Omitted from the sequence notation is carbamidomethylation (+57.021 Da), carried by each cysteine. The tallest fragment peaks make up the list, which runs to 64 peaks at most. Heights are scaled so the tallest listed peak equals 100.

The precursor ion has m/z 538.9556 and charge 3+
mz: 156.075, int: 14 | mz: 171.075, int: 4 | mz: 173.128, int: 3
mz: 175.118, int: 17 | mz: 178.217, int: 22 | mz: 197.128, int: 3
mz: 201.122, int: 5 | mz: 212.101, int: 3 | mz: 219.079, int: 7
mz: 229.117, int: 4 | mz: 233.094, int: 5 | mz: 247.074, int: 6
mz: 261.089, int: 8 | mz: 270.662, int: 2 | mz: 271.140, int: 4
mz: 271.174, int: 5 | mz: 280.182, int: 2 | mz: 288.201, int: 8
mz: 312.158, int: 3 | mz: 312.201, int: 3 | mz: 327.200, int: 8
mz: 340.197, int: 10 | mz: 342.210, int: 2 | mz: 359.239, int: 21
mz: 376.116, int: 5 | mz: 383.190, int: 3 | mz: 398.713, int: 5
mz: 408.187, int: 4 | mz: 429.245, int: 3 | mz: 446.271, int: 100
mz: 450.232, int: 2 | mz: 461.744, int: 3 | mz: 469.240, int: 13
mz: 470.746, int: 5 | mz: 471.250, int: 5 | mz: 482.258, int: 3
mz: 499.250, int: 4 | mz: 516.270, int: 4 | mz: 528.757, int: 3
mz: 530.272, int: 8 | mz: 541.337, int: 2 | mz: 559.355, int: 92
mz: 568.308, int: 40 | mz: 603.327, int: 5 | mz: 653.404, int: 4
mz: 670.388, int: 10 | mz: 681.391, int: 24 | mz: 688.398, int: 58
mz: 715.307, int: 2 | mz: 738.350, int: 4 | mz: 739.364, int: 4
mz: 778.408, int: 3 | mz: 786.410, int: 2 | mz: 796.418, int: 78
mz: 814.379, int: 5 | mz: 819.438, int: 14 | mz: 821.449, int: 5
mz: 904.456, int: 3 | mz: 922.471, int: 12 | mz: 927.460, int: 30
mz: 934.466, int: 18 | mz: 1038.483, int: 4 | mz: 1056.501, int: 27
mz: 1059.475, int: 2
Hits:
  PK(gg)EVIDMELSALR - 0.99
Mods: a diglycine remnant of ubiquitin on K2 | Formula: C69H119N19O23S | Share of listed intensity explained: 80% | Backbone bonds with an ion: 11 of 12 | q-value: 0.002 | Species: Homo sapiens | Precursor neutral mass: 1613.845 Da | Termini: one end was not made by the enzyme
Assignments: LS-CO internal (173.128); y1 (175.118); LS internal (201.122); DM-CO internal (219.079); EV internal (229.117); ME-CO internal (233.094); DM internal (247.074); ME internal (261.089); y2-NH3 (271.174); y5++ (280.182); y2 (288.201); a2 (312.201); b2 (340.197); y3-NH3 (342.210); y3 (359.239); DME internal (376.116); b6++ (398.713); y4-NH3 (429.245); y4 (446.271); b3 (469.240); b8++ (528.757); y5 (559.355); b4 (568.308); y6-H2O (670.388); b5 (681.391); y6 (688.398); b6-H2O (778.408); b6 (796.418); y7 (819.438); b7 (927.460); y8 (934.466); b8-H2O (1038.483); b8 (1056.501)

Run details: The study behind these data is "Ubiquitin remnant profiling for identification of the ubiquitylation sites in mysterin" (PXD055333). The sample comes from Homo sapiens. Sample details: strain: HEK293T; material: cells; genotype: mysterin wild type overexpression; extract: K-ε-GG ubiquitin remnant peptide enrichment. The protein sample was treated with trypsin for digestion. Acquisition: HCD on Orbitrap Fusion Lumos.